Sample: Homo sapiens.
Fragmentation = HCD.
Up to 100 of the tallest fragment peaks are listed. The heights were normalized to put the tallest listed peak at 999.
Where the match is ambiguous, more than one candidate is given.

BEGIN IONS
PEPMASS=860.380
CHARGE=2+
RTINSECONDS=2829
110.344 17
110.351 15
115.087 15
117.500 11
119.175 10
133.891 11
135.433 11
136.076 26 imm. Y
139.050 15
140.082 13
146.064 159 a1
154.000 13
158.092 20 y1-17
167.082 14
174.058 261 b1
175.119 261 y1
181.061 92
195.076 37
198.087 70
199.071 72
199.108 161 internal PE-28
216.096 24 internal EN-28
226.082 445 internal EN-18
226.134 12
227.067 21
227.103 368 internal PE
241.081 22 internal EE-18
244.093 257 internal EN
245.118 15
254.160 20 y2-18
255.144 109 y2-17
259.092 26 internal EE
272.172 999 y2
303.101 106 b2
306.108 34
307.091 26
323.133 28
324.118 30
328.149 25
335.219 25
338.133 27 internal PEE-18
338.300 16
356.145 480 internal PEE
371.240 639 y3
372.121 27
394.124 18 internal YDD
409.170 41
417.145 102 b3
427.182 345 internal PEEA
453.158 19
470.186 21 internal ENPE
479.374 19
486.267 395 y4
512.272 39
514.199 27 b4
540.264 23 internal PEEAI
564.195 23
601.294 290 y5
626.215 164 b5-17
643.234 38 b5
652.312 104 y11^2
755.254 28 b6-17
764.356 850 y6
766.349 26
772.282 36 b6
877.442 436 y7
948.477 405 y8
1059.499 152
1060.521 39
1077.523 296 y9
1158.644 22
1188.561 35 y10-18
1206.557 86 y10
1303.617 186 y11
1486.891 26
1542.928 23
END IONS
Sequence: (ac)-MENPEEAIYDDVPR
Confidence: 99%
PTMs: acetylation on the N-terminus
Molecular formula: C73H110N18O28S
Backbone bonds with an ion: 13 of 13
Protein's organism: Homo sapiens
Measured neutral mass: 1718.745 Da